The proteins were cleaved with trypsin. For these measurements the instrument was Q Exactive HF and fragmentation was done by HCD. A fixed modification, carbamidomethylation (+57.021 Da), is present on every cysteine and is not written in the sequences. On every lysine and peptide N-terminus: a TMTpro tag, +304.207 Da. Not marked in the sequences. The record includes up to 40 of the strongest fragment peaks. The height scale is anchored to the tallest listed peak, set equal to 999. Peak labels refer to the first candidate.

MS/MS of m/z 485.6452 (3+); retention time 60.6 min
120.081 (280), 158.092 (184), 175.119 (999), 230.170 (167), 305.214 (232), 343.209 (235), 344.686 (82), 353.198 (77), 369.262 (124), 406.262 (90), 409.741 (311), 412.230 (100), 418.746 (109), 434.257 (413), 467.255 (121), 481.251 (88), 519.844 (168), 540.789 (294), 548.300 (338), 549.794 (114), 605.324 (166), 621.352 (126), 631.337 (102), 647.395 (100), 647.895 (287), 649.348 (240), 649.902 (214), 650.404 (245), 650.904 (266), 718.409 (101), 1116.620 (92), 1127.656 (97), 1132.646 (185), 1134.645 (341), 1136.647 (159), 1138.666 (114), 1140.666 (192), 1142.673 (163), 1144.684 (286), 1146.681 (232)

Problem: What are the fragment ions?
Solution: y1 (175.119), y5 (605.324), y6 (718.409), b1²⁺ (369.262), b4²⁺ (519.844), y1-NH3 (158.092), whole tag (305.214)

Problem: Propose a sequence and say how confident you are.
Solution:
#1 KLTSLER (prob. 85%)
#2 KISITER (prob. 10%)
Another sequence also explains some of the peaks.